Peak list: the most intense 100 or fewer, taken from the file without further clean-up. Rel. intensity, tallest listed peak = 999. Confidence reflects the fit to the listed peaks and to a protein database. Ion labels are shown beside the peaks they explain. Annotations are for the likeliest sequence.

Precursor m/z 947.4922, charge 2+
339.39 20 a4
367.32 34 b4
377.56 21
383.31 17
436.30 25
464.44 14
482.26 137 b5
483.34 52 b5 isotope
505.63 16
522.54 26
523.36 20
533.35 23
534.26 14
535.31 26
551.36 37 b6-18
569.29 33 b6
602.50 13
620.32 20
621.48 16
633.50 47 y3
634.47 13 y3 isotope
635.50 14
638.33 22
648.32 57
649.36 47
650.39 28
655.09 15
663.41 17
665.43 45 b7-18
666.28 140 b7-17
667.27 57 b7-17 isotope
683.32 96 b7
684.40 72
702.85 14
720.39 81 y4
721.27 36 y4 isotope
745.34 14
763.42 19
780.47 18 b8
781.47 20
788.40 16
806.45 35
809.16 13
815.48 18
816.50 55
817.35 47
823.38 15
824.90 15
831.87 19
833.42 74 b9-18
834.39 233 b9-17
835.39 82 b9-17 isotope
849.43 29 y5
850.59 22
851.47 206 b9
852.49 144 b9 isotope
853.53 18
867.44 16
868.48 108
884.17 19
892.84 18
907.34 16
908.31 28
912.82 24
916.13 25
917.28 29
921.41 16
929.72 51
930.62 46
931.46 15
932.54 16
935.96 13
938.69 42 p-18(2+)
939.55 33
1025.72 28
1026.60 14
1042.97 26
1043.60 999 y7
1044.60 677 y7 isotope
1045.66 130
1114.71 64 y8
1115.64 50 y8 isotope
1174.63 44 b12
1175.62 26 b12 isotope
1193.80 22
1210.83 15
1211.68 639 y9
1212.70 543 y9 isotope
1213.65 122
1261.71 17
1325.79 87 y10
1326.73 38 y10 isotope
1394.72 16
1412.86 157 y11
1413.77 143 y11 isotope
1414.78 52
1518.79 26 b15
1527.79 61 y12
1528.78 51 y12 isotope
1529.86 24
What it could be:
* PGLVDSNPAPPESQEK(tmt) (confidence 0.99)
Modified residues: a TMT 6/10/11-plex tag on K16; Molecular formula: C79[13C]4H133N20[15N]O29; Calculated monoisotopic mass: 1892.9683 Da; Protein match: Cytochrome c oxidase copper chaperone (COX17, Q14061)

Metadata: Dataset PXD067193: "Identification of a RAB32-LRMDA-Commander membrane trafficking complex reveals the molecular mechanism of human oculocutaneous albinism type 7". Species of origin: Homo sapiens. Sample details: material: GFP-trap pulldown from cultured cells; treatment: GFP-trap pull-down; method: TMT 10plex, high-pH fractionated, SPS-MS3, Proteome Discoverer result file. The digest was prepared with trypsin. These are CID spectra. Fragments were measured at unit resolution, so match them within 0.5 m/z.